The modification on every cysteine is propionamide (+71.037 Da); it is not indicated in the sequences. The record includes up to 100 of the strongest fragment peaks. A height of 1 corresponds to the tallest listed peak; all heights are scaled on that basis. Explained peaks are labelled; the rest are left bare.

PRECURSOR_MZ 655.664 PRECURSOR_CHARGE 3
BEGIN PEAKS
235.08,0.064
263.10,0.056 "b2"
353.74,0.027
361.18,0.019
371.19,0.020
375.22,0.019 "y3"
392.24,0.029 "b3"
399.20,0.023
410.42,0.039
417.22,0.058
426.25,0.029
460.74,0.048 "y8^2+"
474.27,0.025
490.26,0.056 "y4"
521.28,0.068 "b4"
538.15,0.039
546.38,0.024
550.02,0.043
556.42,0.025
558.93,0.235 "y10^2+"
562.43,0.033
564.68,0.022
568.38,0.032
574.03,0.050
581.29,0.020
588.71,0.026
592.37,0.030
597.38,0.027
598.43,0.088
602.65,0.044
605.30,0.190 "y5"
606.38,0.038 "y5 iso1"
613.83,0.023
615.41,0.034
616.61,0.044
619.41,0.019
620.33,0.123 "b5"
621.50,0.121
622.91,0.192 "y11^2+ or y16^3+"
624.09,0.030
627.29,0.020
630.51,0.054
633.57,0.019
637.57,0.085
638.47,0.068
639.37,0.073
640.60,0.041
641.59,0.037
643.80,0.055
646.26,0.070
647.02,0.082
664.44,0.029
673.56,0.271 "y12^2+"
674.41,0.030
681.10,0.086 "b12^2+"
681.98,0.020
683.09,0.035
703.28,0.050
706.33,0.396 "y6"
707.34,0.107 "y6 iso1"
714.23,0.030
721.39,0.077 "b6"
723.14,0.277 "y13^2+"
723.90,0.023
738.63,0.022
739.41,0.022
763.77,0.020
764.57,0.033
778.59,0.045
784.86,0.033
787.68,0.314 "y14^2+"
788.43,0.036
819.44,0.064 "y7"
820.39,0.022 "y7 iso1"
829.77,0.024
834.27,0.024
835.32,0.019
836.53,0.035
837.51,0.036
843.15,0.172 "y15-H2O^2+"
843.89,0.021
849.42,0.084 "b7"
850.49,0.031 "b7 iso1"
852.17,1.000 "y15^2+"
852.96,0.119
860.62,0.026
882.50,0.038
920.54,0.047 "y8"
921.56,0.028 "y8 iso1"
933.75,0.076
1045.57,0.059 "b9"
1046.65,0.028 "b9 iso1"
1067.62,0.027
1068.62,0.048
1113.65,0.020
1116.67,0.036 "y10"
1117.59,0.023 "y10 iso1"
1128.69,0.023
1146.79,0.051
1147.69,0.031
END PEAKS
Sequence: VYEEVTKPVTITDDEAR [0.99]
PTMs: none; Calculated mass: 1963.9739 Da; Share of listed intensity explained: 61%; Bonds covered: 12 of 16; Observed mass: 1963.970 Da; Order not fixed by the main ion series: V1-Y2, P8-V9, E15-R17

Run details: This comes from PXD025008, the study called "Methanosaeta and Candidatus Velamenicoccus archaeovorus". Conditions of this sample: run type: fraction series; organism: Methanosaeta and Candidatus Velamenicoccus archaeovorus (enrichment culture); material: cells; medium: methanogenic medium with limonene as carbon source; extract: 10 000 S pellet (10kS cells); fraction: gel slice 02. Digestion protease: trypsin. Instrument and fragmentation method: LTQ Orbitrap Velos, CID. Expect fragment mass errors of up to 0.5 m/z.